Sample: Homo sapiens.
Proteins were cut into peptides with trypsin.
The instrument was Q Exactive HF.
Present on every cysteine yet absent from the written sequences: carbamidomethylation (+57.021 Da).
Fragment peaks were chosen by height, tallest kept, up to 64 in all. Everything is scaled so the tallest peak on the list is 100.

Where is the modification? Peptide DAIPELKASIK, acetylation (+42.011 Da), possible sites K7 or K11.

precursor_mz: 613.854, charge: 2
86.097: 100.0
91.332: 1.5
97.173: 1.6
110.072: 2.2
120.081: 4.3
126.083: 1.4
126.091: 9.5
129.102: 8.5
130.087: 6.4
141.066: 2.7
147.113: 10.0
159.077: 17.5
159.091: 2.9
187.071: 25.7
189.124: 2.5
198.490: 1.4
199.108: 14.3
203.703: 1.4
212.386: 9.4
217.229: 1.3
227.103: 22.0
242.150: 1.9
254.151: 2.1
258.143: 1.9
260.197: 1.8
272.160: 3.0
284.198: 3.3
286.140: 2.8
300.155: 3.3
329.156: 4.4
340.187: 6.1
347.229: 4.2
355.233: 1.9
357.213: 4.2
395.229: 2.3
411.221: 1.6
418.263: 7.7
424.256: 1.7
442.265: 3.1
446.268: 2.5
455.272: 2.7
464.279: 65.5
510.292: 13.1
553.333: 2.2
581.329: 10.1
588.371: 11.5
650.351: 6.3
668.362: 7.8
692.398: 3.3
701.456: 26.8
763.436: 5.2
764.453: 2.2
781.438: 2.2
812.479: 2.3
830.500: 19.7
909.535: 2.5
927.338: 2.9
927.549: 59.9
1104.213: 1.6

The modification sits at K7, so the peptide is DAIPELK(ac)ASIK. The ion evidence from y1 at 147.113, y3 at 347.229 and y4 at 418.263 matches a modified K7 and not a modification on K11.

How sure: 99%
Labelled peaks: 86.097 (imm L/I) | 126.091 (imm K(ac)-17) | 129.102 (y1-18) | 130.087 (y1-17) | 147.113 (y1) | 159.077 (a2) | 187.071 (b2) | 199.108 (internal PE-28) | 227.103 (internal PE) | 242.150 (internal K(ac)A) | 260.197 (y2) | 272.160 (a3) | 284.198 (internal LK(ac)) | 300.155 (b3) | 340.187 (internal IPE) | 347.229 (y3) | 355.233 (internal LK(ac)A) | 411.221 (internal AIPE) | 418.263 (y4) | 442.265 (internal LK(ac)AS) | 455.272 (y8-18(2+)) | 464.279 (y8(2+)) | 510.292 (internal PELK(ac)) | 581.329 (internal PELK(ac)A) | 588.371 (y5) | 668.362 (internal PELK(ac)AS) | 701.456 (y6) | 812.479 (y7-18) | 830.500 (y7) | 909.535 (y8-18) | 927.549 (y8)